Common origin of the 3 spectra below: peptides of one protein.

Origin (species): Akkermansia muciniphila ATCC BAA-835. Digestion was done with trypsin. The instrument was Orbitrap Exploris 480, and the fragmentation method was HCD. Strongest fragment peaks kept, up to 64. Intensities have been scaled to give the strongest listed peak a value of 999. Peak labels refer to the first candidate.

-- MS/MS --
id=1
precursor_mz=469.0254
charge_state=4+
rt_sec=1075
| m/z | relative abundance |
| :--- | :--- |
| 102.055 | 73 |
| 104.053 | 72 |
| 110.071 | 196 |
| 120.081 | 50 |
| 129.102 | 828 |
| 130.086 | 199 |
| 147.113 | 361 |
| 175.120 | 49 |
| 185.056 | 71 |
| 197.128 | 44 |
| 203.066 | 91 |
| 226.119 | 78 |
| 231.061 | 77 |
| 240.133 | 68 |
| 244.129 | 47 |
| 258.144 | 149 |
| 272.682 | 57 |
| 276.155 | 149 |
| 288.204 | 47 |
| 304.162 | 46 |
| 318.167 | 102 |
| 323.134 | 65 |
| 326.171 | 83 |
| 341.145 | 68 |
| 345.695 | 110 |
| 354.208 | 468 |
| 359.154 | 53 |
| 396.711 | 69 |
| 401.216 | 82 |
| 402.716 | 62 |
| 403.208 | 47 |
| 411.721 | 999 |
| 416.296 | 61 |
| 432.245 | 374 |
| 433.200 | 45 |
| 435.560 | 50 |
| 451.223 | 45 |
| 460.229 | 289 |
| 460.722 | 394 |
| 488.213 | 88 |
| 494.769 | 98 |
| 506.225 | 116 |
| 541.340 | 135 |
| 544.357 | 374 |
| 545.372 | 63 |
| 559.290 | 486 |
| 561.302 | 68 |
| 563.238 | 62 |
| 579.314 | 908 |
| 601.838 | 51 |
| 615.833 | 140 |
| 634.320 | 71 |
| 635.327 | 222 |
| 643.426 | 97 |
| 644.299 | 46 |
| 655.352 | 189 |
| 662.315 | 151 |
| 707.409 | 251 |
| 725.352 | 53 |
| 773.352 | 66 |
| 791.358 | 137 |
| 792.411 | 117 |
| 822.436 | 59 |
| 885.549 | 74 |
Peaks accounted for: 102.055 = immonium E, 110.071 = immonium H, 175.120 = y1, 272.682 = y5++, 288.204 = y2, 326.171 = internal PVE, 396.711 = b7++, 416.296 = y3, 494.769 = b9++, 541.340 = y10++, 544.357 = y5, 559.290 = b10++, 615.833 = b11++, 643.426 = y6, 655.352 = b6, 792.411 = b7, 885.549 = y8
Top candidate: REALGQHPVEIVGAKIR [0.99]

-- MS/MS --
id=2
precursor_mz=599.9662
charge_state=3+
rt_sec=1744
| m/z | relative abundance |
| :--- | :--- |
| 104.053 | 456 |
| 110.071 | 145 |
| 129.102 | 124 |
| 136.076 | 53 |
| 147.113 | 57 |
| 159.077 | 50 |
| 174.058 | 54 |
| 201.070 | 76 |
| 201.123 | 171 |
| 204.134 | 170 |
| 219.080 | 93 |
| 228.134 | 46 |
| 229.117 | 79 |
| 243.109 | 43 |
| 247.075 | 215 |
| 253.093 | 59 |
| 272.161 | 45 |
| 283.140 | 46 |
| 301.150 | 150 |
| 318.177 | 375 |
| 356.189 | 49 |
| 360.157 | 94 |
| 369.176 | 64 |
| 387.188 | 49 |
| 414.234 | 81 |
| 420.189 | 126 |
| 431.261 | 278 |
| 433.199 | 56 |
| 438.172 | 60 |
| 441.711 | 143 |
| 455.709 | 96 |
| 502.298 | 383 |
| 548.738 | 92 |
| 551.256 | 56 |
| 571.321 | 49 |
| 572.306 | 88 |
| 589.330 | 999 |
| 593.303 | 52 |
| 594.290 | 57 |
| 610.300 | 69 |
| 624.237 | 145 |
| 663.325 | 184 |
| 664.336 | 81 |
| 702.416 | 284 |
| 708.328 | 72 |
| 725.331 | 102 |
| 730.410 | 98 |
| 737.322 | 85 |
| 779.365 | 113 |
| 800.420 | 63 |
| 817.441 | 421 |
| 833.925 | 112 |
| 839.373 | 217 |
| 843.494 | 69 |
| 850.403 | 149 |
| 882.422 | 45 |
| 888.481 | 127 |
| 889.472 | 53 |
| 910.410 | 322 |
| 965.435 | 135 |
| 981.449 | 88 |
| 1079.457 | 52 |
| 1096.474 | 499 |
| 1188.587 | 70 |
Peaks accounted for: 104.053 = immonium M, 110.071 = immonium H, 129.102 = y1-H2O, 147.113 = y1, 159.077 = internal SA, 201.123 = internal LS, 204.134 = y2, 219.080 = a2, 228.134 = internal LN, 229.117 = internal DI, 247.075 = b2, 253.093 = internal HD, 272.161 = internal LSA, 301.150 = y3-NH3, 318.177 = y3, 360.157 = b3, 387.188 = internal ADLS, 414.234 = y4-NH3, 420.189 = b7++, 431.261 = y4, 438.172 = internal HDNA, 455.709 = b8++, 502.298 = y5, 548.738 = b10++, 571.321 = y6-H2O, 572.306 = y6-NH3, 589.330 = y6, 594.290 = precursor-NH3+++, 610.300 = b5, 663.325 = y13++, 702.416 = y7, 725.331 = b6, 800.420 = y8-NH3, 817.441 = y8, 833.925 = y16++, 839.373 = b7, 888.481 = y9, 910.410 = b8, 981.449 = b9, 1079.457 = b10-NH3, 1096.474 = b10, 1188.587 = y12
Top candidate: MDIIHDNAADLSALNGK [0.99]

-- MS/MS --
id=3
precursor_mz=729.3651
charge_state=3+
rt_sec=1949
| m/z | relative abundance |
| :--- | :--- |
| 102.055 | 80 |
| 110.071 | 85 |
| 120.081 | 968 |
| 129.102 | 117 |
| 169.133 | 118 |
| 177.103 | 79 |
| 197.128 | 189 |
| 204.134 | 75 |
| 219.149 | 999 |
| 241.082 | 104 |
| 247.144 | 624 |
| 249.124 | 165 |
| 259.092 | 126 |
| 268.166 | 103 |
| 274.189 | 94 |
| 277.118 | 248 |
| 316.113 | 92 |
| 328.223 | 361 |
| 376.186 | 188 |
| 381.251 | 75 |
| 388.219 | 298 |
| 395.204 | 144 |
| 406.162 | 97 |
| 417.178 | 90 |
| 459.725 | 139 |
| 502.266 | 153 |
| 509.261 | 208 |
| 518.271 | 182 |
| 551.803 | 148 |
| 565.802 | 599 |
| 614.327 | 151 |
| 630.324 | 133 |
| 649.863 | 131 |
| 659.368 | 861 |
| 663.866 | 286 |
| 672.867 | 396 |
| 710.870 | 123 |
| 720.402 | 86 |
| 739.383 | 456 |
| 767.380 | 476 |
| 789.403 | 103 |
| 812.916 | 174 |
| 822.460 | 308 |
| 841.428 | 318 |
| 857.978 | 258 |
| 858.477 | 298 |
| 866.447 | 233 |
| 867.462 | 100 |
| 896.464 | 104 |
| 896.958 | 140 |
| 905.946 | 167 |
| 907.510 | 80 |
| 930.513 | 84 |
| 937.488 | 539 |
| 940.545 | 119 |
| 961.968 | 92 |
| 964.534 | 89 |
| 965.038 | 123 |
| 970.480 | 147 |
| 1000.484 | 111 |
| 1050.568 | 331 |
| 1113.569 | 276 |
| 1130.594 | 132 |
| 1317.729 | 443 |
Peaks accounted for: 102.055 = immonium E, 110.071 = immonium H, 120.081 = immonium F, 129.102 = y1-H2O, 204.134 = y2, 219.149 = a2, 241.082 = internal EE-H2O, 247.144 = b2, 249.124 = internal FE-CO, 259.092 = internal EE, 268.166 = internal PGL, 277.118 = internal FE, 316.113 = internal EEG, 376.186 = b3, 381.251 = internal PGLI, 388.219 = y4, 406.162 = internal FEE, 502.266 = y5, 630.324 = y6, 659.368 = y13++, 710.870 = y14++, 739.383 = y15++, 767.380 = y7, 812.916 = y16++, 841.428 = y17++, 866.447 = y8, 905.946 = y18++, 937.488 = y9, 1050.568 = y10, 1317.729 = y13
Top candidate: VFEEGFGCPGLIAVHQNPSGK [0.99]

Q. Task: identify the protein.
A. Ketol-acid reductoisomerase (NADP(+)) (ilvC, B2URB8).

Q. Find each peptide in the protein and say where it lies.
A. MDIIHDNAADLSALNGK (1-17), VFEEGFGCPGLIAVHQNPSGK (138-158), REALGQHPVEIVGAKIR (304-320).

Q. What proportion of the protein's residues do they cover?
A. Coverage: 55 of 326 residues, 17%.